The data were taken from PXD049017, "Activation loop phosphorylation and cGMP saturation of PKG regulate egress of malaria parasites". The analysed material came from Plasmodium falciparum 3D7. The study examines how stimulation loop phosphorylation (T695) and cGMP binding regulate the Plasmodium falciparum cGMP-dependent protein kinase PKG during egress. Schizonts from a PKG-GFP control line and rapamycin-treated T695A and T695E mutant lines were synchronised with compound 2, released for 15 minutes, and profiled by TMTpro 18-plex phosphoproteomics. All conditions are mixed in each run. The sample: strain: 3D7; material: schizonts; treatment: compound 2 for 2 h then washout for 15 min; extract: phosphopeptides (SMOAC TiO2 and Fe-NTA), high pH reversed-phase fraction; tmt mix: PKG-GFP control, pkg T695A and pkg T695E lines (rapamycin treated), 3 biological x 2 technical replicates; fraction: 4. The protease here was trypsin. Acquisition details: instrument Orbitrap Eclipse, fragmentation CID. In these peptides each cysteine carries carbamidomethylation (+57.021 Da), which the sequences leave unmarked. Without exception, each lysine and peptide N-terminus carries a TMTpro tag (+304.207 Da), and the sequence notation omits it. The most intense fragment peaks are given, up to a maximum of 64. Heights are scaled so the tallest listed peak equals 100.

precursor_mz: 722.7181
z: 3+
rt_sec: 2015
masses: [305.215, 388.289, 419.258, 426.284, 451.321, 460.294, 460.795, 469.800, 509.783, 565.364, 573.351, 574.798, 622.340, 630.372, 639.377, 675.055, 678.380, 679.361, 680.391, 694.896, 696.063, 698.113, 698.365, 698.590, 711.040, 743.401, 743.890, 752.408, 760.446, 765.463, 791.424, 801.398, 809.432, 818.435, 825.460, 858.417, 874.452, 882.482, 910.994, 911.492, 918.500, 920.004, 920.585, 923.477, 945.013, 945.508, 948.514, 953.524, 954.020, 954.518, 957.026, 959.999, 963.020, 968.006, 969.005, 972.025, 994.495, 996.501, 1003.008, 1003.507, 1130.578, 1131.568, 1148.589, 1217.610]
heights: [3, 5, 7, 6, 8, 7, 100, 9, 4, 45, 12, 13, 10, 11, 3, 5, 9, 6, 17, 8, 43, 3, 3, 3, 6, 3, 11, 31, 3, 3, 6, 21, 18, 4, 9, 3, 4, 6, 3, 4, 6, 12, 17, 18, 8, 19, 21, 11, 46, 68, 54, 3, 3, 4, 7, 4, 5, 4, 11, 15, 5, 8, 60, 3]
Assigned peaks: 451.321 is y1+ +K, 565.364 is y2+ +N, 680.391 is y3+ +D, 809.432 is y4+ +E, 923.477 is y5+ +N, 1148.589 is y7+ +PQ, 574.798 is y7++, 874.452 is y9++ +KS[+79.9663], 419.258 is b1+ +N, 426.284 is b2++ +K, 509.783 is b3++ +S[+79.9663], 622.340 is b5++ +PQ, 679.361 is b6++ +N, 801.398 is b8++ +ED, 858.417 is b9++ +N, 791.424 is y4-H2O+, 1130.578 is y7-H2O+, 1131.568 is y7-NH3+, 1217.610 is y8-H3PO4+, 825.460 is y9-H3PO4++, 920.585 is b3-H3PO4+, 460.795 is b3-H3PO4++, 573.351 is b5-H3PO4++, 630.372 is b6-H3PO4++, 694.896 is b7-H3PO4++, 752.408 is b8-H3PO4++, 305.215 is tag ion
Proposed peptide: NKS[+79.9663]PQNEDNK [almost certain]
Modified residues: phosphorylation on S3 | Calculated monoisotopic mass: 2165.1299 Da | Matched intensity: 51% | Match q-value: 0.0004 | Organism: Plasmodium falciparum | Observed mass: 2165.132 Da | Order taken from the database: P4-Q5